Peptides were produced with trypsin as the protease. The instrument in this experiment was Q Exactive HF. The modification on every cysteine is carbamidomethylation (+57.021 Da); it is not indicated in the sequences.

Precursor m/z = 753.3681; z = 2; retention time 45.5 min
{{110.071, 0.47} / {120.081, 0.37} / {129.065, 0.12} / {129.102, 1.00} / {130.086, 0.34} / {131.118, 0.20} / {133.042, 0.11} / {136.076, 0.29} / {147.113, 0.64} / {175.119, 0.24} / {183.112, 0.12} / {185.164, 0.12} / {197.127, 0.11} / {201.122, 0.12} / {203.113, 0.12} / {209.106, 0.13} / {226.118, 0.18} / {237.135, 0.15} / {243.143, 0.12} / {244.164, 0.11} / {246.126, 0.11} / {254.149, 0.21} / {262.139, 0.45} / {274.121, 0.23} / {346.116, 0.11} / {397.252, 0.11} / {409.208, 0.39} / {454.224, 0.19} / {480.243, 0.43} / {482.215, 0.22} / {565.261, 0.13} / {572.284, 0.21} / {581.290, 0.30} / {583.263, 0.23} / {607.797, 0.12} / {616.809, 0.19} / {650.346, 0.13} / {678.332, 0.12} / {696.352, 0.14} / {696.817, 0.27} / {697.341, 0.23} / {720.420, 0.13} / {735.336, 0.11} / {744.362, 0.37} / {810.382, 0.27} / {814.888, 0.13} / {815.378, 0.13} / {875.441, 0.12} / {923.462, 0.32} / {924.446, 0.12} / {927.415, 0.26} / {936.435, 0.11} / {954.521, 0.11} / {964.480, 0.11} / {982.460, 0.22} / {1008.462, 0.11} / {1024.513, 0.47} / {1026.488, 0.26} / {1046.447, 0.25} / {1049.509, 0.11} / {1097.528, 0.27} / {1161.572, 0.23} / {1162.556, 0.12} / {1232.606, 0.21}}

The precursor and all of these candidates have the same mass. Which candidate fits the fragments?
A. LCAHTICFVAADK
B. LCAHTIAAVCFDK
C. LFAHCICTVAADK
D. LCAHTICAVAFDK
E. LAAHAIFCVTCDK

D - LCAHTICAVAFDK.

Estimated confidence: firm, 99%
Explained peaks: {"imm. H": 110.071, "imm. F": 120.081, "y1-H2O": 129.102, "y1-NH3": 130.086, "imm. C(cam)": 133.042, "y1": 147.113, "a2": 246.126, "y2": 262.139, "b2": 274.121, "y3": 409.208, "a4": 454.224, "y4": 480.243, "b4": 482.215, "b5-H2O": 565.261, "y10-H2O^2+": 572.284, "y10^2+": 581.290, "b5": 583.263, "y11-H2O^2+": 607.797, "y11^2+": 616.809, "y6": 650.346, "b6-H2O": 678.332, "b6": 696.352, "y12^2+": 696.817, "prec-H2O^2+": 744.362, "y7": 810.382, "y8": 923.462, "b8": 927.415, "b9-H2O": 1008.462, "y9": 1024.513, "b9": 1026.488, "b10": 1097.528, "y10": 1161.572, "y11": 1232.606}